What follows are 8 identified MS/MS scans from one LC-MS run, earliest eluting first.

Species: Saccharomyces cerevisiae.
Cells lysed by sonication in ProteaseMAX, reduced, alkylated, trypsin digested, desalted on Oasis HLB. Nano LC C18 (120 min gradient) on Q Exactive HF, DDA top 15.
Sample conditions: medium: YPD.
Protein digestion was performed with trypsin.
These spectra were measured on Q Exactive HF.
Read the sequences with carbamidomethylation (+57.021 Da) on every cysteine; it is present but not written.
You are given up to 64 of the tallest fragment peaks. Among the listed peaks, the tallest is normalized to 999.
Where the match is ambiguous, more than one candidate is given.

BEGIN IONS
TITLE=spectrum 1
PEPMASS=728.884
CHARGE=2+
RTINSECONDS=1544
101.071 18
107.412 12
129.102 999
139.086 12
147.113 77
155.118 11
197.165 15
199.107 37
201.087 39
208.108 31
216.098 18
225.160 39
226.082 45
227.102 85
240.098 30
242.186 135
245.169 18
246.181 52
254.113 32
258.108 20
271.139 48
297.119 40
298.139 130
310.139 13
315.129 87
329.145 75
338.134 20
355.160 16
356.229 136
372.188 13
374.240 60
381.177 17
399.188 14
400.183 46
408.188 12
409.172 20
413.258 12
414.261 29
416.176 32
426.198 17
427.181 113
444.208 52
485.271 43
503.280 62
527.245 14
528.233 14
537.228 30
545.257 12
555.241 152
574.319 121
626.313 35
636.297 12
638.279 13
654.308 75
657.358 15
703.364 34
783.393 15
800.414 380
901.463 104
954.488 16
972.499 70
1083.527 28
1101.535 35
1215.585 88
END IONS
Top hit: LKNEATPEAEQVK
Certainty: 99%
Matched intensity: 80% | Order not shown by the fragments: L1-K2
Fragment ions:
* 129.102 = y1-H2O
* 800.414 = y7
* 555.241 = int PEAEQ
* 356.229 = b3
* 242.186 = b2
* 298.139 = int PEA
* 574.319 = y5
* 427.181 = int PEAE
* 901.463 = y8
* 1215.585 = y11
* 315.129 = int NEA
* 147.113 = y1
* 654.308 = int PEAEQV
* 329.145 = int AEQ
* 972.499 = y9
* 503.280 = y4
* 374.240 = y3
* 246.181 = y2
* 485.271 = b4
* 297.119 = int NEA-H2O
* 225.160 = b2-NH3
* 1101.535 = y10
* 703.364 = y6
* 416.176 = int NEAT
* 1083.527 = b10
* 101.071 = imm. Q
* 954.488 = b9
* 783.393 = y7-NH3
* 657.358 = b6
* 399.188 = int EATP
* 372.188 = int KNE

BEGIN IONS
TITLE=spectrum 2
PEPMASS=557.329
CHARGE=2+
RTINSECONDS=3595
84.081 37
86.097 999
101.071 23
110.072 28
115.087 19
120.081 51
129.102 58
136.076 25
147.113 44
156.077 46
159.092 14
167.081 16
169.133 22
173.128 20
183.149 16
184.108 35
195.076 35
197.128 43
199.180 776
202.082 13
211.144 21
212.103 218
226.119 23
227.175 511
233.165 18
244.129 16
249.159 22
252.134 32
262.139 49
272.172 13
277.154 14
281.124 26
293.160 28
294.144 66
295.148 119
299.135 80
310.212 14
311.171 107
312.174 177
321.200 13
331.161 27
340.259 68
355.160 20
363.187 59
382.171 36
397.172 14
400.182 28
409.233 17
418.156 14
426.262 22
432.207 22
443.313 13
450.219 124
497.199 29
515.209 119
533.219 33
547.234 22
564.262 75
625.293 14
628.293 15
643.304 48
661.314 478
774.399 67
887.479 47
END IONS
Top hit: LILLPNSTDK
Certainty: 99%
Matched intensity: 77% | Order not shown by the fragments: none
Fragment ions:
* 86.097 = imm. L/I
* 199.180 = a2
* 227.175 = b2
* 661.314 = y6
* 212.103 = int PN
* 450.219 = y4
* 515.209 = int PNSTD
* 299.135 = int PNS
* 564.262 = y5
* 340.259 = b3
* 774.399 = y7
* 363.187 = y3
* 129.102 = y1-H2O
* 262.139 = y2
* 643.304 = y6-H2O
* 887.479 = y8
* 147.113 = y1
* 84.081 = imm. K-NH3
* 184.108 = int PN-CO
* 400.182 = int PNST
* 331.161 = y6(2+)
* 281.124 = int PNS-H2O
* 547.234 = y5-NH3
* 432.207 = y4-H2O
* 211.144 = int LP
* 183.149 = int LP-CO
* 244.129 = y2-H2O
* 418.156 = int NSTD
* 202.082 = int NS

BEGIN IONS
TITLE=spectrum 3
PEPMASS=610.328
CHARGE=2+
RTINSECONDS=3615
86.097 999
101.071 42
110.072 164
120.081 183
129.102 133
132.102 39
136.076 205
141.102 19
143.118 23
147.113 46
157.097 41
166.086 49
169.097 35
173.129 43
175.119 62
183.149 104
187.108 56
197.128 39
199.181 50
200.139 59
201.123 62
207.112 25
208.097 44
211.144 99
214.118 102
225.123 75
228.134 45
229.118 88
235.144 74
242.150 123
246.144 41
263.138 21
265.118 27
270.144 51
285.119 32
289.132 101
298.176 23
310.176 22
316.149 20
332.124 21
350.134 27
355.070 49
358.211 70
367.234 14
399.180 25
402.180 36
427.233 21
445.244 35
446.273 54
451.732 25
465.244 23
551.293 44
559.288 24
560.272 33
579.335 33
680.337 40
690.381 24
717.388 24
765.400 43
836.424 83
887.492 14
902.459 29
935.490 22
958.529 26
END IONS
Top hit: IQCKPIFSNI
Certainty: 85%
Other possibilities: something else - 15%
Matched intensity: 43% | Order not shown by the fragments: I1-Q2, P5-S8
Fragment ions:
* 86.097 = imm. L/I
* 120.081 = imm. F
* 242.150 = b2
* 229.118 = y2-NH3
* 225.123 = b2-NH3
* 358.211 = int PIF
* 228.134 = y2-H2O
* 101.071 = imm. Q
* 246.144 = y2
* 132.102 = y1
* 402.180 = b3
* 445.244 = int PIFS
* 690.381 = y6
* 559.288 = int PIFSN
* 316.149 = y3-NH3

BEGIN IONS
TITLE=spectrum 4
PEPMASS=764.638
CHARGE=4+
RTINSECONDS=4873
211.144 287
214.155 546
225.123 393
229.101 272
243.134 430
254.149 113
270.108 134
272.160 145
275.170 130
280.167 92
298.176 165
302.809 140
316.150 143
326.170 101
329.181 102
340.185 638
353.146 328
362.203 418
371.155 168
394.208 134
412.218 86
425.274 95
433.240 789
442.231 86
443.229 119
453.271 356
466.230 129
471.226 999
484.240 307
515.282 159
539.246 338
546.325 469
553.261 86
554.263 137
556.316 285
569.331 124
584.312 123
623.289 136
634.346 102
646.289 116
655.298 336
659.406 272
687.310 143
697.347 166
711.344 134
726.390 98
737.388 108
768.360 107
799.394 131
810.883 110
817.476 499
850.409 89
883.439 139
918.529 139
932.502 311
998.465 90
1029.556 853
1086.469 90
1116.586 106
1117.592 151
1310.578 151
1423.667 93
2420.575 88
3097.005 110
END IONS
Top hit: QIEADFIGHNSNINTLTASPDGTLIASAGK
Certainty: 90%
Matched intensity: 53% | Order not shown by the fragments: Q1-A4, D5-A18, G22-T23, A28-K30
Fragment ions:
* 1029.556 = y11
* 433.240 = y5
* 214.155 = a2
* 817.476 = y9
* 546.325 = y6
* 243.134 = int IE
* 362.203 = y4
* 225.123 = b2-NH3
* 539.246 = b5-H2O
* 655.298 = b12-NH3(2+)
* 932.502 = y10
* 484.240 = int PDGTL
* 659.406 = y7
* 371.155 = int ASPD
* 515.282 = y11(2+)
* 272.160 = int GTL
* 554.263 = b10-H2O(2+)
* 270.108 = int PDG
* 711.344 = b13-H2O(2+)
* 799.394 = b7-H2O
* 275.170 = y3
* 254.149 = int GTL-H2O
* 768.360 = b14-H2O(2+)
* 1116.586 = y12
* 329.181 = int INT
* 442.231 = b4

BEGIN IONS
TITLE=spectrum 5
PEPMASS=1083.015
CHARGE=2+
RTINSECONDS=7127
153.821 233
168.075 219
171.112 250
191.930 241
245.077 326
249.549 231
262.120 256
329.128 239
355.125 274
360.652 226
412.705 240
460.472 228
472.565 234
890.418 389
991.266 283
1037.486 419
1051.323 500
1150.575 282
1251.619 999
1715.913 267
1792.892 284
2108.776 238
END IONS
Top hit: QEDIDEAITLFEESADLAR
Certainty: 90%
Matched intensity: 39% | Order not shown by the fragments: Q1-D3, I4-I8, E12-R19
Fragment ions:
* 1251.619 = y11
* 1037.486 = y9
* 890.418 = y8
* 1792.892 = y16
* 1150.575 = y10
* 355.125 = b3-H2O

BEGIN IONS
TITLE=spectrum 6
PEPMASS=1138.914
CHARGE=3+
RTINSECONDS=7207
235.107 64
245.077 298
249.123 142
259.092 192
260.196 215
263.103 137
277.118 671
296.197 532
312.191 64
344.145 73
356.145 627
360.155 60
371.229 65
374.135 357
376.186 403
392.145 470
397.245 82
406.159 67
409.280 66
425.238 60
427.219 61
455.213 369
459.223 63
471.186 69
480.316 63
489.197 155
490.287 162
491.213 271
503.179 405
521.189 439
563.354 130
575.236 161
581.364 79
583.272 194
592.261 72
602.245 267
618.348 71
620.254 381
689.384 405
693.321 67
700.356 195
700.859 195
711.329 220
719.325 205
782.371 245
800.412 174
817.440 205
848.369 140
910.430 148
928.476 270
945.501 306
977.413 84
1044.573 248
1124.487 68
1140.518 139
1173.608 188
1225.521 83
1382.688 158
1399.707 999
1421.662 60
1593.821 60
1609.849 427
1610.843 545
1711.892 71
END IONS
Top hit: EDFEVVEEFTPVVLATPIPEEVQQAQTEIK
Certainty: 99%
Matched intensity: 89% | Order not shown by the fragments: E1-D2, P11-V12, V13-T16, P17-I18, P19-E20, T27-E28, I29-K30
Fragment ions:
* 1399.707 = y12
* 277.118 = int FE
* 356.145 = int PEE
* 1610.843 = y14 iso1
* 296.197 = int PVV
* 392.145 = b3
* 521.189 = b4
* 1609.849 = y14
* 689.384 = y6
* 503.179 = b4-H2O
* 376.186 = int FEV
* 620.254 = b5
* 455.213 = int PEEV
* 374.135 = b3-H2O
* 945.501 = y8
* 245.077 = b2
* 491.213 = int DFEV
* 928.476 = y8-NH3
* 602.245 = b5-H2O
* 1044.573 = y9
* 711.329 = int PEEVQQ
* 260.196 = y2
* 719.325 = b6
* 817.440 = y7
* 700.859 = y12(2+) iso1
* 700.356 = y12(2+)
* 583.272 = int PEEVQ
* 259.092 = int EE
* 1173.608 = y10
* 800.412 = y7-NH3
* 490.287 = y4
* 1382.688 = y12-NH3
* 249.123 = int FT
* 848.369 = b7
* 263.103 = int DF
* 977.413 = b8
* 1225.521 = b10
* 397.245 = int TPVV
* 581.364 = int PVVLAT
* 592.261 = a5
* 618.348 = y5
* 1124.487 = b9
* 406.159 = int EEF
* 409.280 = int PVVL
* 371.229 = y3-H2O
* 312.191 = int TPI
* 235.107 = int DF-CO
* 480.316 = int PVVLA
* 1421.662 = b12

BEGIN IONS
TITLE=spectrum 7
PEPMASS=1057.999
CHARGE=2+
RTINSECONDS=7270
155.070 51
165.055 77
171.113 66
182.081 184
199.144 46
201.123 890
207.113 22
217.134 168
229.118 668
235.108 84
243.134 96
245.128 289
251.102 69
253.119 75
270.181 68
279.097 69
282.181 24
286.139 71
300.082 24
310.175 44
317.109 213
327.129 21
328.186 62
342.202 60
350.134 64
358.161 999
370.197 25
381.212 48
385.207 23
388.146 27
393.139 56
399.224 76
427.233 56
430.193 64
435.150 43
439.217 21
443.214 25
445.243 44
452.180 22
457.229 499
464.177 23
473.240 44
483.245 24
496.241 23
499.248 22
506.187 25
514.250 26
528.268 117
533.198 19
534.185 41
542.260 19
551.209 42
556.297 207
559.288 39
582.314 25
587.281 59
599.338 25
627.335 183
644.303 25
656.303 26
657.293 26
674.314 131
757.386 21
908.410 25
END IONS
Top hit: DIEVVAVNDPFISNDYAAY
Certainty: 85%
Other possibilities: something else - 15%
Matched intensity: 84% | Order not shown by the fragments: D1-I2, V7-A17
Fragment ions:
* 358.161 = b3
* 201.123 = a2
* 229.118 = b2
* 457.229 = b4
* 245.128 = int PF
* 317.109 = int SND
* 556.297 = b5
* 182.081 = y1
* 627.335 = b6
* 217.134 = int PF-CO
* 674.314 = int PFISND
* 243.134 = int IE
* 235.108 = y2-H2O
* 399.224 = int EVVA
* 253.119 = y2
* 279.097 = int DY
* 251.102 = int DY-CO
* 270.181 = int VVA
* 171.113 = int VA
* 350.134 = int DYA
* 430.193 = int ISND
* 328.186 = int EVV
* 342.202 = int IEV
* 393.139 = int NDY
* 199.144 = int VV
* 445.243 = int PFIS
* 310.175 = int EVV-H2O
* 473.240 = int DPFI
* 559.288 = int PFISN
* 599.338 = a6
* 464.177 = int NDYA
* 327.129 = int NDP
* 439.217 = b4-H2O

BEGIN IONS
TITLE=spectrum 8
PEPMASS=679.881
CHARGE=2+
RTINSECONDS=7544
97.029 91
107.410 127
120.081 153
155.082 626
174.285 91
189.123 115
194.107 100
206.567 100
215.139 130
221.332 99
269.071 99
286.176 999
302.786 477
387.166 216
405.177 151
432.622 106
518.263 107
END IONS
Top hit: EFQIIDTLLPGL
Certainty: 90%
Matched intensity: 66% | Order not shown by the fragments: E1-Q3, I5-L9, G11-L12
Fragment ions:
* 286.176 = y3
* 155.082 = int PG
* 387.166 = b3-H2O
* 120.081 = imm. F
* 405.177 = b3
* 215.139 = int TL
* 189.123 = y2
* 518.263 = b4